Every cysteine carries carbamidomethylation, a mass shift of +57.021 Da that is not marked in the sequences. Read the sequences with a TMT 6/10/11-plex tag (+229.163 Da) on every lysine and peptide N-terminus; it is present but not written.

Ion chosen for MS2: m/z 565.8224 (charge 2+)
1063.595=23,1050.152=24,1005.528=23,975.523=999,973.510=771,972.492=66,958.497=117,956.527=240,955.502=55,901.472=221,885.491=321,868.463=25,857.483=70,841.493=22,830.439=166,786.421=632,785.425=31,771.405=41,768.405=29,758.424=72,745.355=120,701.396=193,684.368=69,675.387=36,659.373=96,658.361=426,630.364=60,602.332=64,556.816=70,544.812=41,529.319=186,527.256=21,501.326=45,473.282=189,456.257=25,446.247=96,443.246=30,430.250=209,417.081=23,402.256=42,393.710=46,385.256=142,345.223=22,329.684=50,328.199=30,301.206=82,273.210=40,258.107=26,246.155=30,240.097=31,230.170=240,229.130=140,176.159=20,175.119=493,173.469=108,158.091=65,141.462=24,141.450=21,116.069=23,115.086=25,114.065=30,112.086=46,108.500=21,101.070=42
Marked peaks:
175.119 → y1 +R
246.155 → y2 +A
345.223 → y3 +V
473.282 → y4 +Q
602.332 → y5 +E
701.396 → y6 +V
830.439 → y7 +E
301.206 → b1 +A
430.250 → b2 +E
529.319 → b3 +V
658.361 → b4 +E
786.421 → b5 +Q
885.491 → b6 +V
956.527 → b7 +A
158.091 → y1-NH3
229.130 → y2-NH3
328.199 → y3-NH3
456.257 → y4-NH3
684.368 → y6-NH3
768.405 → b5-H2O
868.463 → b6-NH3
273.210 → a1
402.256 → a2
501.326 → a3
630.364 → a4
758.424 → a5
556.816 → prec-H2O^2
240.097 → internal-EQ-H2O
258.107 → internal-EQ
101.070 → immonium Q
112.086 → immonium R-NH3
230.170 → intact tag
Top candidate: AEVEQVAR
Est. probability: 99%
Lower-ranked matches: n/a
Mods: only the fixed ones | Elemental formula: C45[13C]4H84N13[15N]O16 | Calculated monoisotopic mass: 1129.6294 Da | Intensity explained: 56% | Backbone bonds with an ion: 7 of 7 | From protein: Ion transport domain-containing protein (CHLRE_09g390578v5, A0A2K3DE40) | Protein positions: 1323-1330

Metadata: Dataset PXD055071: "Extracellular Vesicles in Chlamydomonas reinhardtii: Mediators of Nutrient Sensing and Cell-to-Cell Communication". The analysed material came from Chlamydomonas reinhardtii. Experimental condition: material: extracellular vesicles from culture medium. The protease used was trypsin. Spectra were recorded on Orbitrap Fusion using HCD fragmentation.